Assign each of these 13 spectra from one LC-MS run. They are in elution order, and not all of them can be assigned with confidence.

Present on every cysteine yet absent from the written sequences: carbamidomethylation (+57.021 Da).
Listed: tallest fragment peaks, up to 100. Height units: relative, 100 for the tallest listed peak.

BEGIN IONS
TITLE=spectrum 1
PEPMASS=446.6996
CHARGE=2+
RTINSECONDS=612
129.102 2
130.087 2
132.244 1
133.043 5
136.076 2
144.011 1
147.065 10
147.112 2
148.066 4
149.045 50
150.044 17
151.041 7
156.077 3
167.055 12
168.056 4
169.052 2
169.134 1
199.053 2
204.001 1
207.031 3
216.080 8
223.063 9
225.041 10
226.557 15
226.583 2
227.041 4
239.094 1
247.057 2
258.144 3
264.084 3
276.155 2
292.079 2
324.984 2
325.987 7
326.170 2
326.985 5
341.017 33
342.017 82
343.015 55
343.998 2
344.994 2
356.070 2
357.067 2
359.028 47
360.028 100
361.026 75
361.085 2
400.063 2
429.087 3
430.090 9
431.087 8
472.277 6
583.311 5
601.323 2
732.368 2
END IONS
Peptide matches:
1) CMEPVEK (prob. 90%)
Modified residues: only the fixed ones | Formula: C36H61N9O13S2 | Theoretical neutral mass: 891.3830 Da | Neutral mass: 891.385 Da
Peak identities:
y4+	472.277
y5-H2O+	583.311
a1+	133.043
a2+	264.084
y2-H2O+	258.144
y1+	147.112
y1-H2O+	129.102
y2+	276.155
b2+	292.079
y5+	601.323
y6+	732.368
y1-NH3+	130.087

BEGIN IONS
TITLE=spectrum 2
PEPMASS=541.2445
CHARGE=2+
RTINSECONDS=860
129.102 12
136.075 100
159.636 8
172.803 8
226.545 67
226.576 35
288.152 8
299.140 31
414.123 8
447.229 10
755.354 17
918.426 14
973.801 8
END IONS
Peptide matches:
1) YYEYSTQK (prob. 85%)
Modified residues: none | Formula: C50H68N10O17 | Theoretical neutral mass: 1080.4764 Da | Neutral mass: 1080.474 Da
Peak identities:
Imm-Y	136.075
a2+	299.140
y6+	755.354
y7+	918.426
y1-H2O+	129.102

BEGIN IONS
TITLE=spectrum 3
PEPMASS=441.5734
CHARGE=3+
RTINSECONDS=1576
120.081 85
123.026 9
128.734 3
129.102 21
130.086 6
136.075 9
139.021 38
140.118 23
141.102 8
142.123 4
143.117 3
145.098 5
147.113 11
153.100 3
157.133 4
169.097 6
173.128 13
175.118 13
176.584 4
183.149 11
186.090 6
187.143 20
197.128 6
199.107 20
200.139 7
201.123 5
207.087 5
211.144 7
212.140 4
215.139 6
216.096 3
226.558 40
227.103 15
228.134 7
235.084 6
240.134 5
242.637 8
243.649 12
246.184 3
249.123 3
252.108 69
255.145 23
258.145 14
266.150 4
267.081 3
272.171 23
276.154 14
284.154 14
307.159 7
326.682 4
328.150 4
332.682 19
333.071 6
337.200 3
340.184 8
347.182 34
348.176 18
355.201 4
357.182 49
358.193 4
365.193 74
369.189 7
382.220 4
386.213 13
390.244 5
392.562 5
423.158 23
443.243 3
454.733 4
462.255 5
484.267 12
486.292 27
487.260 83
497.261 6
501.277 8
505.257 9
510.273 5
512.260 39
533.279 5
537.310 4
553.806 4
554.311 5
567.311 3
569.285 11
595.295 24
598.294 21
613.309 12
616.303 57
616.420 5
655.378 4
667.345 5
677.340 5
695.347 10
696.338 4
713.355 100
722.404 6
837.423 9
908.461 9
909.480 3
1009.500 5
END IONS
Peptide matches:
1) ITVTADGQFSKR (prob. 90%)
Modified residues: none | Formula: C57H95N17O19 | Theoretical neutral mass: 1321.6990 Da | Neutral mass: 1321.698 Da
Peak identities:
Imm-F	120.081
b5+	486.292
a2+	187.143
y1+	175.118
y7+	837.423
y8+	908.461
y9++	505.257
y6+	722.404
b2+	215.139
b2-H2O+	197.128
y9+	1009.500
y3+	390.244
y8++	454.733
y4+	537.310

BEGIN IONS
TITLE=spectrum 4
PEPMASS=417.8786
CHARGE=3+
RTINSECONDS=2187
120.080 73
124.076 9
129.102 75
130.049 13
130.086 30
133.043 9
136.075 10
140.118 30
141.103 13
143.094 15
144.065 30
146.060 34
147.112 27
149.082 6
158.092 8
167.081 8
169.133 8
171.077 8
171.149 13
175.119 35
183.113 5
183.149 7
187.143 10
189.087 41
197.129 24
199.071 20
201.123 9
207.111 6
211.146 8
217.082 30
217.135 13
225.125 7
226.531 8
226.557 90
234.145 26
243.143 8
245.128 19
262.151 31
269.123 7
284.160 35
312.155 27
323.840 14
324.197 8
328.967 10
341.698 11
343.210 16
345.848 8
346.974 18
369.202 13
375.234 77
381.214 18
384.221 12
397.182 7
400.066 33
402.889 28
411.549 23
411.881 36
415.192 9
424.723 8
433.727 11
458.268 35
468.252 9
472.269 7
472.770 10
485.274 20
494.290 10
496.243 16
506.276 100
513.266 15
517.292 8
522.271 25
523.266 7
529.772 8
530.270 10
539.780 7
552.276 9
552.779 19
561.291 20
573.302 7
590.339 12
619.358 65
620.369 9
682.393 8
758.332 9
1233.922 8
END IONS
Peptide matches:
1) EREVEDLFSK (prob. 99%)
Modified residues: none | Formula: C54H86N14O20 | Theoretical neutral mass: 1250.6143 Da | Neutral mass: 1250.614 Da
Peak identities:
y1-H2O+	129.102
Imm-F	120.080
precursor-H2O+++	411.881
y1-NH3+	130.086
y1+	147.112
y2+	234.145
y9-H2O++	552.779
y3+	381.214
b4-H2O+	496.243
y4+	494.290
b6+	758.332
b3+	415.192
b3-H2O+	397.182
b2-NH3+	269.123

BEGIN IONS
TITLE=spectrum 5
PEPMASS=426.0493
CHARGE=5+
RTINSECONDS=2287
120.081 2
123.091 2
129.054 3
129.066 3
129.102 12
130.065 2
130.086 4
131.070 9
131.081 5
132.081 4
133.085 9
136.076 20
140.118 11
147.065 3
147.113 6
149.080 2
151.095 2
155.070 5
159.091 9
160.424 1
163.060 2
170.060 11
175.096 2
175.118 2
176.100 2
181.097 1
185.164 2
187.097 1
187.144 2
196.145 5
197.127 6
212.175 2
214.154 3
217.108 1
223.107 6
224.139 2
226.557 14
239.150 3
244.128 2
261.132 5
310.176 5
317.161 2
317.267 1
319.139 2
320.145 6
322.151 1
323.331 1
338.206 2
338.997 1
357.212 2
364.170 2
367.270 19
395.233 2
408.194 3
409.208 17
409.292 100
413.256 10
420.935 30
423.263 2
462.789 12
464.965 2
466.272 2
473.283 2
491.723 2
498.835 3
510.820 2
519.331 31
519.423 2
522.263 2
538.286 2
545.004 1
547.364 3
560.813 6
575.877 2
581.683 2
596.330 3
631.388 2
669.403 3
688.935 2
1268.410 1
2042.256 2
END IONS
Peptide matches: no peptide assigned
Neutral mass: 2125.210 Da

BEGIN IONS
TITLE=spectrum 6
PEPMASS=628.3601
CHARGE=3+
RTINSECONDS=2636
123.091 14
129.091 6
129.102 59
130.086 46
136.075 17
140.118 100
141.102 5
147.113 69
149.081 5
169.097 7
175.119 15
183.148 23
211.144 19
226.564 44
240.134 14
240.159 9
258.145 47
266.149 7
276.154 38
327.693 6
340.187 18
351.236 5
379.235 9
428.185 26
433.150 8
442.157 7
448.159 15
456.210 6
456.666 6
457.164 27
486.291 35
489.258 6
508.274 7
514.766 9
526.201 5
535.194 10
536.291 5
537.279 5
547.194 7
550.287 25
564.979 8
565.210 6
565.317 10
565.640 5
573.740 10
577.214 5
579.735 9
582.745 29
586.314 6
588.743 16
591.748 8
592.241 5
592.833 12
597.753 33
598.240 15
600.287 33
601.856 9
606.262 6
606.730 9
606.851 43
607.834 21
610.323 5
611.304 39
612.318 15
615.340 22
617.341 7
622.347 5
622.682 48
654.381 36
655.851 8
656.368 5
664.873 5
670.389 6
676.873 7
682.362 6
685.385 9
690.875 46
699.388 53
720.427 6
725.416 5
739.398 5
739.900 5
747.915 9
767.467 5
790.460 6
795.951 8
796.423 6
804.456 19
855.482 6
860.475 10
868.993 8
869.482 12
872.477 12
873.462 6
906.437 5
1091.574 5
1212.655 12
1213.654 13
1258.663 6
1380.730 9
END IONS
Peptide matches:
1) TLLLPSVNVFNAQPLEK (prob. 90%)
Modified residues: none | Formula: C87H143N21O25 | Theoretical neutral mass: 1882.0564 Da | Neutral mass: 1882.058 Da
Peak identities:
y1+	147.113
y1-H2O+	129.102
precursor-NH3+++	622.682
y2-H2O+	258.145
y1-NH3+	130.086
y2+	276.154
y4+	486.291
int. PLE	340.187
y9-NH3++	514.766
y6+	685.385
y11+	1258.663
precursor-H2O+++	622.347

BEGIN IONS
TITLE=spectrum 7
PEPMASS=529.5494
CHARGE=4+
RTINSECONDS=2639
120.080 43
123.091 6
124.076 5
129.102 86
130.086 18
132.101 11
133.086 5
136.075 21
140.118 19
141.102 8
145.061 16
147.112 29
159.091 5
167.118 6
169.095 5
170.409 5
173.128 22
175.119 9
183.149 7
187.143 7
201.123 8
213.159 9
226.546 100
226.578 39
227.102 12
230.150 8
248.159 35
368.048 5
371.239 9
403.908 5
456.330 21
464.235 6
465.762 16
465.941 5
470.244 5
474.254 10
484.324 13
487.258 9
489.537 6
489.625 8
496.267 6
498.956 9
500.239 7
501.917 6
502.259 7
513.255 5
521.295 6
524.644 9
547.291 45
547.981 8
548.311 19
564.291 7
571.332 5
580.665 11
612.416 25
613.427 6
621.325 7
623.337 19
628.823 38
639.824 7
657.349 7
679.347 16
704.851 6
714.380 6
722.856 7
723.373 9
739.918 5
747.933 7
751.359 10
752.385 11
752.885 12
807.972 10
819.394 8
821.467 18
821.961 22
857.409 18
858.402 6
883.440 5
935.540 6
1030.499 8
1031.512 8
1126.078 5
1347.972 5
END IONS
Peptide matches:
1) RITIKPQTDRWVFPETK (prob. 99%)
Modified residues: none | Formula: C97H155N27O26 | Theoretical neutral mass: 2114.1637 Da | Neutral mass: 2114.168 Da
Peak identities:
y1-H2O+	129.102
Imm-F	120.080
y2+	248.159
y1+	147.112
b5+	612.416
b13++ isotope	821.961
a4+	456.330
b15+++	623.337
y1-NH3+	130.086
b13++	821.467
b4+	484.324
y12++ isotope	752.885
y12++	752.385
y4+	474.254
b12+++	498.956
b3+	371.239
b13+++	547.981
y2-H2O+	230.150
y10++	639.824
y5+	621.325
b12++	747.933
y12+++	501.917
Imm-W	159.091
b10+++	403.908
b11+++	465.941

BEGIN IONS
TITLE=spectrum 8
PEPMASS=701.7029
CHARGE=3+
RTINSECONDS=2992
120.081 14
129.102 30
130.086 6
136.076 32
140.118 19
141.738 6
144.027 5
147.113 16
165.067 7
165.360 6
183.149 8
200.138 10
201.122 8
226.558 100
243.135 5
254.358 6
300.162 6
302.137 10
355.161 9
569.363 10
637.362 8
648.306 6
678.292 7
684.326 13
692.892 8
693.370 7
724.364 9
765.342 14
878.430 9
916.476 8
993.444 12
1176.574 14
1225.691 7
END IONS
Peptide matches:
1) KVEVILNQSVDLSSASDGNK (prob. 90%)
Modified residues: none | Formula: C88H151N25O34 | Theoretical neutral mass: 2102.0855 Da | Neutral mass: 2102.087 Da
Peak identities:
y1-H2O+	129.102
y1+	147.113
y8+	765.342
y10+	993.444
b5+	569.363
y9+	878.430
b11+	1225.691
y1-NH3+	130.086

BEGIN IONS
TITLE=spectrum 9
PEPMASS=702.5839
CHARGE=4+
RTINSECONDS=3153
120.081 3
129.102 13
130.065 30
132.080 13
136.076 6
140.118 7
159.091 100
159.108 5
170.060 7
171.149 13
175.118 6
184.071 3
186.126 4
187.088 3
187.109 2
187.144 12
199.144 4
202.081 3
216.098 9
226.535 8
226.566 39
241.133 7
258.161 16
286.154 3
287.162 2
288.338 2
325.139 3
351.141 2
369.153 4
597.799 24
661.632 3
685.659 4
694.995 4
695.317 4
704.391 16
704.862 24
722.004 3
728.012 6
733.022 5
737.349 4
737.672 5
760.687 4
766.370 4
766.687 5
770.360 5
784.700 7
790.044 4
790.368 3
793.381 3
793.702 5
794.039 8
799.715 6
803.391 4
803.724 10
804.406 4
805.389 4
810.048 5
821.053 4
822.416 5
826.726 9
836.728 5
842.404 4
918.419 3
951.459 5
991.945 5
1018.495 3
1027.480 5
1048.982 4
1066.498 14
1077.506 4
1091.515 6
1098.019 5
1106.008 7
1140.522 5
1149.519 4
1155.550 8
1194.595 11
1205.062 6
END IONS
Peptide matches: unidentified
Neutral mass: 2806.306 Da

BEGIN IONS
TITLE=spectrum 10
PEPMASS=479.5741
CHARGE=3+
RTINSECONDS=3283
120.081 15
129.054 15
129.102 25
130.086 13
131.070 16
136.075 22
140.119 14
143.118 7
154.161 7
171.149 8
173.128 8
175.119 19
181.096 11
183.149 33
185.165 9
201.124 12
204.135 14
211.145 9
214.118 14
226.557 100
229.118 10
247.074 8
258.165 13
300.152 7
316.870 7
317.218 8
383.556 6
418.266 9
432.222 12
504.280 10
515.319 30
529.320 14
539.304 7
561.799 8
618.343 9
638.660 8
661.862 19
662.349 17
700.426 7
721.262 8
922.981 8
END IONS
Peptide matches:
1) VNMEYGLDPTIGK (prob. 90%)
Modified residues: none | Formula: C63H101N15O21S | Theoretical neutral mass: 1435.7017 Da | Neutral mass: 1435.700 Da
Peak identities:
y5+	515.319
y1-H2O+	129.102
Imm-Y	136.075
y2+	204.135
b2+	214.118
y5++	258.165
y1-NH3+	130.086
y4-NH3++	201.124
y4+	418.266
y3+	317.218

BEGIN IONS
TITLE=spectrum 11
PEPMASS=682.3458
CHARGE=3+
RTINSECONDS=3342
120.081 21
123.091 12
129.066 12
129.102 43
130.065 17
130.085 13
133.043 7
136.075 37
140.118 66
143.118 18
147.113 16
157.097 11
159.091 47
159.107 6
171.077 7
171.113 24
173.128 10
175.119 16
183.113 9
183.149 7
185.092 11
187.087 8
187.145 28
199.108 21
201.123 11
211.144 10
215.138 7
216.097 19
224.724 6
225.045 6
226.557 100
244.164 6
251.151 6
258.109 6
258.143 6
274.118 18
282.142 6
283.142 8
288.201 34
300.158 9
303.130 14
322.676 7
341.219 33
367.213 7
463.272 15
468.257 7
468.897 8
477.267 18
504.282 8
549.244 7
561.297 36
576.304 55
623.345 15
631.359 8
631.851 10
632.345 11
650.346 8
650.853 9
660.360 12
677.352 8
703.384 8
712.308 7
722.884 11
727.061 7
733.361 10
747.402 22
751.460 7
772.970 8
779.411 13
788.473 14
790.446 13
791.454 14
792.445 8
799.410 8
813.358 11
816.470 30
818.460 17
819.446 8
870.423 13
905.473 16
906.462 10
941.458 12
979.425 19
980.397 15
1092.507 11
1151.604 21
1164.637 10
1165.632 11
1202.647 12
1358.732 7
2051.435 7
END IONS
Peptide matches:
1) RLYVGNLHINMSEDDLR (prob. 90%)
Modified residues: none | Formula: C87H141N27O28S | Theoretical neutral mass: 2044.0160 Da | Neutral mass: 2044.016 Da
Peak identities:
Imm-Y	136.075
y2+	288.201
b7+	816.470
y8+	979.425
b8++	477.267
y1+	175.119
a7+	788.473
b15-H2O++	870.423
y9+	1092.507
b6+	703.384
b8-H2O++	468.257

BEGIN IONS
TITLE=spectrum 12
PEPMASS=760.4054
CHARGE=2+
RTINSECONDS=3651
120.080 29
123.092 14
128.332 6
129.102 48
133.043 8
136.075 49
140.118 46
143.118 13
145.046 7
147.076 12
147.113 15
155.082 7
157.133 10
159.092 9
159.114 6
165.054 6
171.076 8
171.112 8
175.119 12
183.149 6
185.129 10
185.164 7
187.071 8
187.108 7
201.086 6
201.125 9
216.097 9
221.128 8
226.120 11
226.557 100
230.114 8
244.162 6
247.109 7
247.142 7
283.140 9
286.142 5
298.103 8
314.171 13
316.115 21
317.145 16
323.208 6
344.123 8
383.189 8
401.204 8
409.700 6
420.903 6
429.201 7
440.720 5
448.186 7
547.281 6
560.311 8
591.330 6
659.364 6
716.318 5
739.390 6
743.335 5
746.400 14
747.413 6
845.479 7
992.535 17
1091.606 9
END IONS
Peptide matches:
1) EADIVFVSVNTPTK (prob. 99%)
Modified residues: none | Formula: C68H110N16O23 | Theoretical neutral mass: 1518.7930 Da | Neutral mass: 1518.796 Da
Peak identities:
y1-H2O+	129.102
Imm-F	120.080
b3+	316.115
y9+	992.535
y1+	147.113
y7+	746.400
y10+	1091.606
y5+	560.311
a4+	401.204
b3-H2O+	298.103
y8+	845.479
b4+	429.201
b2+	201.086
y6+	659.364

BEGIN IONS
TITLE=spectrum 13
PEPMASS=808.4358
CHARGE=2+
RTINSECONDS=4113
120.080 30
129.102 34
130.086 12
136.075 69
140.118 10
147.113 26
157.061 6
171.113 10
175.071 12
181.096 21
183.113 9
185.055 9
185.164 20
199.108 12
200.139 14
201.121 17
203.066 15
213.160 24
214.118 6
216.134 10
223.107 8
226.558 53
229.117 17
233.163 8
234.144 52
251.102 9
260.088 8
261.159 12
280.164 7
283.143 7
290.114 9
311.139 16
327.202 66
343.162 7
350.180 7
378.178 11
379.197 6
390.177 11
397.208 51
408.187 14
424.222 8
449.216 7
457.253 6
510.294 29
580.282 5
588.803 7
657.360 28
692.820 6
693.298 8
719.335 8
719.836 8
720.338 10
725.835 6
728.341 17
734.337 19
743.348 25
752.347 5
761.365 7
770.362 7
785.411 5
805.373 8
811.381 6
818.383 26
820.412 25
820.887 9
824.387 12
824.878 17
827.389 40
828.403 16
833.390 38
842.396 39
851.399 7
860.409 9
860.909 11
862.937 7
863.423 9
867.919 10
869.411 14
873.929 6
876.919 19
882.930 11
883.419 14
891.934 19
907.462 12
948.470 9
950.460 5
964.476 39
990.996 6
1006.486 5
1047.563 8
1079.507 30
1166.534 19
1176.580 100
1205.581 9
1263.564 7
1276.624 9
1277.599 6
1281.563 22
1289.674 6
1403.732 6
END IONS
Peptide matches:
1) IVNIPYMLNTPQGR (prob. 90%)
Modified residues: none | Formula: C72H118N20O20S | Theoretical neutral mass: 1614.8552 Da | Neutral mass: 1614.857 Da
Peak identities:
y10+	1176.580
Imm-Y	136.075
b3+	327.202
b2+	213.160
a2+	185.164
y10++	588.803
y4+	457.253
y12+	1403.732
y11+	1289.674
y10-NH3++	580.282
y7+	785.411

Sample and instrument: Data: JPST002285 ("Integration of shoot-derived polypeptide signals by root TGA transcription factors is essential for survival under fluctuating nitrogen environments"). Origin (species): Arabidopsis thaliana. The study asks how root TGA1 and TGA4 transcription factors integrate shoot-derived nitrogen deficiency signals (CEPD1, CEPD2, CEPDL2) and sufficiency signals (GrxS1-S8) to regulate high-affinity nitrate uptake in Arabidopsis. Enzyme: trypsin. The peptide ions were fragmented by HCD; the mass spectrometer was Orbitrap Exploris 480.